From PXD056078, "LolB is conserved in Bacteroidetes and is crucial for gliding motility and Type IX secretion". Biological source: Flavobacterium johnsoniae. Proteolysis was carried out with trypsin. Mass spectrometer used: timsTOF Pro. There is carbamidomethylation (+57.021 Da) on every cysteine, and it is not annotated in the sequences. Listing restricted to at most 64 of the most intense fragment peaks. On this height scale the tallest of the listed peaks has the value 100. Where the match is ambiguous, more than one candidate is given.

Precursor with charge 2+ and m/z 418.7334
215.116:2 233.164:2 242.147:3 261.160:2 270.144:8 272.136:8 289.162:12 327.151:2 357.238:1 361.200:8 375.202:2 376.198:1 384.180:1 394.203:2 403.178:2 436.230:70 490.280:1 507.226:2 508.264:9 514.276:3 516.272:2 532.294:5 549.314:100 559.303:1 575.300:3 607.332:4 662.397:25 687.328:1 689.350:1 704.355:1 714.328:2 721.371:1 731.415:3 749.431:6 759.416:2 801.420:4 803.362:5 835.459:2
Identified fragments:
  289.162 y(3)
  436.230 y(4)
  549.314 y(5)
  662.397 y(6)
  749.431 y(7)
  215.116 y(2)-NH3
  272.136 y(3)-NH3
  731.415 y(7)-H2O
  270.144 b(3)-H2O
  233.164 int(IF-CO)
  261.160 int(IF)
  375.202 int(IFGG)
Interpretation: SSIIFGGR (0.99)
PTMs: none
Chemical formula: C37H61N11O11
Mass error: -3.5 ppm
Backbone bonds with an ion: 5 of 7
From protein: TonB-dependent receptor, plug (Fjoh_1438, A5FJZ8)
Species: Flavobacterium johnsoniae
Order not shown by the fragments: G6-R8